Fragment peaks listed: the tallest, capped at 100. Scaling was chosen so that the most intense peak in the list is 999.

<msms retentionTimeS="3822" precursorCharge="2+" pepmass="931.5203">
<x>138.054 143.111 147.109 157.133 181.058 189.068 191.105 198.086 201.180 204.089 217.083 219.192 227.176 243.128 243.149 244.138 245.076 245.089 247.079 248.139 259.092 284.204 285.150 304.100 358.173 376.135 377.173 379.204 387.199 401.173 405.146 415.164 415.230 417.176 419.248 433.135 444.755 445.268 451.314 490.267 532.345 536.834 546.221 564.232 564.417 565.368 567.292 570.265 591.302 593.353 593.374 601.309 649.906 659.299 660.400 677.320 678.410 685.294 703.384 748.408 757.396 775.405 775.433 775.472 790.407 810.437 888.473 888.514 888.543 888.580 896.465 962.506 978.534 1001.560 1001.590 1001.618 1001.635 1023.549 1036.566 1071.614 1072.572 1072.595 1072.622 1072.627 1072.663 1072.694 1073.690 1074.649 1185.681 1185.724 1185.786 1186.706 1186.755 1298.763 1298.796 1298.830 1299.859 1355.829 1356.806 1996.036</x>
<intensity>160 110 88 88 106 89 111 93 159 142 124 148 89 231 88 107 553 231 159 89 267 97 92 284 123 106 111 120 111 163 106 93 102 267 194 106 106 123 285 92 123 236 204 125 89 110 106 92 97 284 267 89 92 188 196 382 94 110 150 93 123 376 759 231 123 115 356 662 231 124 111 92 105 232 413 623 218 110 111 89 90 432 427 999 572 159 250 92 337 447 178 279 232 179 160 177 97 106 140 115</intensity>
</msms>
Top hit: [iTRAQ8plex]-NLQDIIAILGMDEL (prob. 99%)
Calculated monoisotopic mass: 1861.0174 Da
Precursor mass error: +4.7 ppm
Matched intensity: 26%
Backbone bonds with an ion: 10 of 13
Neutral mass: 1861.026 Da
Cleavage: one end was not made by the enzyme
Order not fixed by the main ion series: M11-L14
Assignments: b1 (419.248), b2 (532.345), y5-H2O (546.221), y5 (564.232), y6-H2O (659.299), b3 (660.400), y6 (677.320), b4 (775.433), y7 (790.407), b5 (888.514), b6 (1001.590), b7 (1072.627), b8 (1185.724), b9 (1298.796), b10 (1355.829)

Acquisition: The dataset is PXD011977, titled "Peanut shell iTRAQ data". The specimen is from Arachis hypogaea. Experimental condition: run type: fraction series; material: shell; extract: high-pH reversed-phase peptide fraction; itraq channels: mixed treatment conditions. The protein sample was treated with trypsin for digestion. Spectra from TripleTOF 5600.